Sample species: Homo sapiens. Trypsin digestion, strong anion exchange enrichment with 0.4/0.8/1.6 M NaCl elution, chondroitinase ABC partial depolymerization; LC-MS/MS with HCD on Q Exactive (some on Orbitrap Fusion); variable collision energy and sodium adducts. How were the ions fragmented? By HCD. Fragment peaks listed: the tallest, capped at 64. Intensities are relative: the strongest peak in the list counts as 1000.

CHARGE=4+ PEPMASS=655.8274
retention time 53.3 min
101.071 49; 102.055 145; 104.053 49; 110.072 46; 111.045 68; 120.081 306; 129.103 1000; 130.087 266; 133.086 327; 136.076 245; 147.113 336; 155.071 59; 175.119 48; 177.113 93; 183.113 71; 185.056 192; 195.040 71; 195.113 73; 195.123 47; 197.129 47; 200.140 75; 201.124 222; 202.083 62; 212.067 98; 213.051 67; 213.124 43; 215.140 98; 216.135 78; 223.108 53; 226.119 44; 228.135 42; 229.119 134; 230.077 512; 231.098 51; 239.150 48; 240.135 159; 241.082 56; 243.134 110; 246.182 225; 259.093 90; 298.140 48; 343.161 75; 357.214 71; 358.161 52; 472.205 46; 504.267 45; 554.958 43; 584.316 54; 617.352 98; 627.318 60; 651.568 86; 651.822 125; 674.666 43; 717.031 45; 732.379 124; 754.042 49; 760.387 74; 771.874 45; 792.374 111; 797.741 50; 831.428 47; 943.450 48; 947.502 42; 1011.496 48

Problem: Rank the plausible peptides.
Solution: DNLEKETEGLRQEMSKDLEEVK (99%)

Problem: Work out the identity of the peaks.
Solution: 101.07 [imm. Q], 102.06 [imm. E], 104.05 [imm. M], 129.10 [y1-H2O+], 130.09 [y1-NH3+], 147.11 [y1+], 202.08 [a2+], 212.07 [b2-H2O+], 213.05 [b2-NH3+], 230.08 [b2+], 246.18 [y2+], 343.16 [b3+], 357.21 [y3-H2O+], 358.16 [int. DLE], 472.21 [b4+], 504.27 [y4+], 617.35 [y5+], 651.57 [precursor-NH3++++], 651.82 [precursor-NH3++++ M+1], 717.03 [y18+++], 732.38 [y6+], 771.87 [b13++], 792.37 [b20+++], 797.74 [y20+++], 831.43 [y14++], 947.50 [y8+]

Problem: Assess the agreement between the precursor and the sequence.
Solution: +4.1 ppm, based on a calculated m/z of 655.8247.

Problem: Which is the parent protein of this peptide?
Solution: Apolipoprotein A-I (APOA1, P02647), residues 97 to 118.